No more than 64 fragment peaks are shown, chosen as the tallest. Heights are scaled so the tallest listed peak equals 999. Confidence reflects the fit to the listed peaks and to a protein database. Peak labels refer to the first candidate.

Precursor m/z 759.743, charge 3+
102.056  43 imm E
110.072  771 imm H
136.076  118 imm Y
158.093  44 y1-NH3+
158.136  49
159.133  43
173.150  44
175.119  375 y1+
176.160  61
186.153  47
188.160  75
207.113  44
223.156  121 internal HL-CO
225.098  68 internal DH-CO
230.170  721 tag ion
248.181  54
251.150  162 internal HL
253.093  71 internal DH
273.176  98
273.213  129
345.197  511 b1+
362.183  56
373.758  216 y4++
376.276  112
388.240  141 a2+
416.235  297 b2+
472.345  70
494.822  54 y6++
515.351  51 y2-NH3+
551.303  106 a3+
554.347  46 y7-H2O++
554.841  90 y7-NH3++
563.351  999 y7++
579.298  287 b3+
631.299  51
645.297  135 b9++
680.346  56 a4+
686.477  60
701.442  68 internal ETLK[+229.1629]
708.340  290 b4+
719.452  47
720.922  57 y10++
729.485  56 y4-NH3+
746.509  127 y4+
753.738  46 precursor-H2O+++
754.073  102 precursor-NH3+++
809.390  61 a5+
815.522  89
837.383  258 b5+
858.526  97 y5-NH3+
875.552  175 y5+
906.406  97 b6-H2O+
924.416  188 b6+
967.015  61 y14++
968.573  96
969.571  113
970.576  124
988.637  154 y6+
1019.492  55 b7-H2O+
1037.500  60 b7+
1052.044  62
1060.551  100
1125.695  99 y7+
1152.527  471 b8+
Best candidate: [+229.1629]-N[+0.9840]AYEESLDHLETLK[+229.1629]R
Confidence: almost certain
Calculated mass: 2276.2054 Da
Intensity explained: 83%
Backbone bonds with an ion: 12 of 14
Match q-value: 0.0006
Stretches of unproven order: T12-K14

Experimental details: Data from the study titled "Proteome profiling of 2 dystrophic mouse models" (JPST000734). organism=Mus musculus. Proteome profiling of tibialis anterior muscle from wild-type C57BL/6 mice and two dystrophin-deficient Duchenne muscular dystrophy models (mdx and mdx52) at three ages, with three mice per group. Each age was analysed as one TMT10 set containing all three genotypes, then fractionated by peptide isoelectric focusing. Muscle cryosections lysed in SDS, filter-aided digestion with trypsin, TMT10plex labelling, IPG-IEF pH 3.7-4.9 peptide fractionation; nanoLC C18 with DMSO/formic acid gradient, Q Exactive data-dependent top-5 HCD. The sample: strain: C57BL/6 background; material: tibialis anterior muscle; health: mixed: healthy and Duchenne muscular dystrophy models; time: 16 weeks of age; multiplexed genotypes: wild type, mdx, mdx52 (3 mice each); fraction: IEF fraction 46. Digestion enzyme: trypsin. The mass spectrometer used was Q Exactive, with HCD as the fragmentation method.